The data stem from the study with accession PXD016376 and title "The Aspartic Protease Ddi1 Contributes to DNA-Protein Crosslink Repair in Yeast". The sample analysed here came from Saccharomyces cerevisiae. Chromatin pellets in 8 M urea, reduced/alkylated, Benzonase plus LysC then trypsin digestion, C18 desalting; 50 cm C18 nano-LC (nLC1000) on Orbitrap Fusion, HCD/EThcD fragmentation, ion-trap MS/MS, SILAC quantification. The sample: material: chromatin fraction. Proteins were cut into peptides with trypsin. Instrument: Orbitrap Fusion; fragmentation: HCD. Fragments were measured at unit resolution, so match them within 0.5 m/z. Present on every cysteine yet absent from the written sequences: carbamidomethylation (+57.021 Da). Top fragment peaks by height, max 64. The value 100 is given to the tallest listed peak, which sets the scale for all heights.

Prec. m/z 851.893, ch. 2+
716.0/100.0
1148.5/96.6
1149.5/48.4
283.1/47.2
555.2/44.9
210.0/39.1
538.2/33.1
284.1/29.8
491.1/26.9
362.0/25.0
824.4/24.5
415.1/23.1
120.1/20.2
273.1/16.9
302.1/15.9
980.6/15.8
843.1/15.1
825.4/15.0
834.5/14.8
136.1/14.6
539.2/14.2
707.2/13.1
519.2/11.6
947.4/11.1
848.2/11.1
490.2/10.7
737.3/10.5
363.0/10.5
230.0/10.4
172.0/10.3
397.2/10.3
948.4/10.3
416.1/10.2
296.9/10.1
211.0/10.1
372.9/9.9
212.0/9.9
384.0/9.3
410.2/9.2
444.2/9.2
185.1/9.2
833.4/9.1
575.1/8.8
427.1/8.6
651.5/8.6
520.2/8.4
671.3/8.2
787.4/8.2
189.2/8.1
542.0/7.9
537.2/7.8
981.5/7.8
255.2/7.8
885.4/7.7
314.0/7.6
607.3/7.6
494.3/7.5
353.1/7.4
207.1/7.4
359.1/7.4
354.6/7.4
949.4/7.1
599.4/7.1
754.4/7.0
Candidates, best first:
1. TGNPGQPNISSMESQR - 0.90
Molecular formula: C67H111N23O27S | Matched intensity: 44% | Backbone bonds with an ion: 6 of 15 | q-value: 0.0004 | Source protein: Protein PDC2 (PDC2, P32896) | Position in protein: 578-593 | Organism: Saccharomyces cerevisiae | Precursor neutral mass: 1701.771 Da | Order not shown by the fragments: T1-N3, P4-G5, P7-I9, S11-M12, E13-R16
Ions assigned: b3-H2O at 255.2; b3 at 273.1; b4-NH3 at 353.1; b5-NH3 at 410.2; b5 at 427.1; y4 at 519.2; b6-H2O at 537.2; b6-NH3 at 538.2; b6-NH3 iso1 at 539.2; b6 at 555.2; y13++ at 716.0; y6 at 737.3; y7 at 824.4; y7 iso1 at 825.4; prec-H2O++ at 843.1; y10 at 1148.5; y10 iso1 at 1149.5